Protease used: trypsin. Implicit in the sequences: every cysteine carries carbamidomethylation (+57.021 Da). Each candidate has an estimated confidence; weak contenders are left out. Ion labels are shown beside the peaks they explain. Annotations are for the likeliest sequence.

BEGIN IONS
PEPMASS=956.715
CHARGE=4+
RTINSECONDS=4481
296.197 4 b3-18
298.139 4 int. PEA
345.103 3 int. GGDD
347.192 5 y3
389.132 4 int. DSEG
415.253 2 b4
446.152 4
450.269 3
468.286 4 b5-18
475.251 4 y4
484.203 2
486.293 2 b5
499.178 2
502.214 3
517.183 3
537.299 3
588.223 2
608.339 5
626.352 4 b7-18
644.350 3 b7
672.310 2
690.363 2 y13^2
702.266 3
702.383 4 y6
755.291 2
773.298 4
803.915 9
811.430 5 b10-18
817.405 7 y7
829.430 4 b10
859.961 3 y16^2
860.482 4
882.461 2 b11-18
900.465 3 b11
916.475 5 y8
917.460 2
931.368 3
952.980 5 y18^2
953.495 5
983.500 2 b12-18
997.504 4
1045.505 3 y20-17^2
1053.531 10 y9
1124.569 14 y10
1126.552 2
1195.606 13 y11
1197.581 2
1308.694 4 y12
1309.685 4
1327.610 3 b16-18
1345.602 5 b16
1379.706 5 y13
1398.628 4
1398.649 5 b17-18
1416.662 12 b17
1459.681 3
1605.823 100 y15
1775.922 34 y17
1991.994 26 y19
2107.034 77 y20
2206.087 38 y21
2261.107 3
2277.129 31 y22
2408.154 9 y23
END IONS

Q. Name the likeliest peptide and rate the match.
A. LTVTASAGGAATGGDDAMAVDSEGLPEALAAHVDQVQAEK
Conf.: confident

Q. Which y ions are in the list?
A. y3, y4, y6, y7, y8, y9, y10, y11, y12, y13, y15, y16, y17, y18, y19, y20, y21, y22 and y23.

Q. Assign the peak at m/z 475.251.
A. The peak at m/z 475.251 is assigned to y4, which represents the last 4 residues (QAEK), charge 1+.

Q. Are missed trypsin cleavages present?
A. Count: 0.

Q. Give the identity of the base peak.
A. m/z 1605.823 = y15; the last 15 residues (PEALAAHVDQVQAEK), charge 1+.